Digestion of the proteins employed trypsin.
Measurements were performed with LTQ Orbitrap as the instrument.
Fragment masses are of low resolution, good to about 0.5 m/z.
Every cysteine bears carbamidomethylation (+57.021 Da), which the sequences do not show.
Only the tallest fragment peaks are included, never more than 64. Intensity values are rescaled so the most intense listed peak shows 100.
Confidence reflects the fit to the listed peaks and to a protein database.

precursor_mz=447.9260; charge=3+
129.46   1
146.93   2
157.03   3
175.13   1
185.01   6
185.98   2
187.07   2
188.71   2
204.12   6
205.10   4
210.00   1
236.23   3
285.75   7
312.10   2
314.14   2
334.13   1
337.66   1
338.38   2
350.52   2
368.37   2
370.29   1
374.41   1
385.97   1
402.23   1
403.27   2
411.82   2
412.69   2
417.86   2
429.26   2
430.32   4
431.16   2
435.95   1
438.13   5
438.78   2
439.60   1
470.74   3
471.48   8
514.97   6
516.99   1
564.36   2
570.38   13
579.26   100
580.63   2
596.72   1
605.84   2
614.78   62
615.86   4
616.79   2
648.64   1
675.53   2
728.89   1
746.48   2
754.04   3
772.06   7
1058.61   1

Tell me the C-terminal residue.
Residue: lysine (K).

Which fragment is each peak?
y4 471.48
y4^2 236.23
y5 +V 570.38
y5^2 285.75
y9^2 514.97
y10^2 +E 579.26
y11^2 +A 614.78
b2 +IA 185.01
b3 +E 314.14
a2 157.03

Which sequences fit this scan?
  IAEELSEVPVKK: 0.99

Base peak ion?
The ion at m/z 579.26 is y10^2, corresponding to the last 10 residues (EELSEVPVKK), charge 2+.

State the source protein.
Protein SGT1 homolog (SGT1, Q0JL44), residues 121 to 132.

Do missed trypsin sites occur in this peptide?
1; cleavage was missed after K11.

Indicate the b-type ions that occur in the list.
b2 and b3.